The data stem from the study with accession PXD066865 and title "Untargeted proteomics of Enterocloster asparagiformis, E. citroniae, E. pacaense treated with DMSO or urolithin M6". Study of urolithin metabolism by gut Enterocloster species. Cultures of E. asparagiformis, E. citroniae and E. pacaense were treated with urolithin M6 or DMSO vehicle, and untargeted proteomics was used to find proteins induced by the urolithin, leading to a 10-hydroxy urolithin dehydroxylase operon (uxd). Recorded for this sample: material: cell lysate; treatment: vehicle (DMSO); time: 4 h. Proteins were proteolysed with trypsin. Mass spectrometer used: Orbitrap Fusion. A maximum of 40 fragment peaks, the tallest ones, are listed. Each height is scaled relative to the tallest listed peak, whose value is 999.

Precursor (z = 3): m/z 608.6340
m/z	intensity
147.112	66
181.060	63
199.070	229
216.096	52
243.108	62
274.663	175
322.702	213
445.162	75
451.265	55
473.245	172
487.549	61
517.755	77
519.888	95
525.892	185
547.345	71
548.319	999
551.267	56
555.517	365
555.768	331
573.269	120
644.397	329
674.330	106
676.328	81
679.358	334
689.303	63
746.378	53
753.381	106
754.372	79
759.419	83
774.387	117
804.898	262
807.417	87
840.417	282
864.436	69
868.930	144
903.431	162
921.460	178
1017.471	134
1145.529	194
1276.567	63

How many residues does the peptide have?
17 residues in total.

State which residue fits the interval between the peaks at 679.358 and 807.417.
A difference of 128.059 is observed; it matches glutamine (Q), residue mass 128.059.

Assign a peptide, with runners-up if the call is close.
SGATRPGFEGGQMPLYR, very high, 99%

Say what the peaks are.
216.096  b3
243.108  int. GGQ
274.663  y4^2
451.265  y3
473.245  b5
548.319  y4
573.269  b12^2
676.328  y12^2
679.358  y5
754.372  y13^2
774.387  b8
804.898  y14^2
807.417  y6
840.417  y15^2
864.436  y7
868.930  y16^2
903.431  b9
921.460  y8
1017.471  b11
1145.529  b12
1276.567  b13

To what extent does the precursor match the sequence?
Calculated m/z 608.6334 implies an error of +0.9 ppm.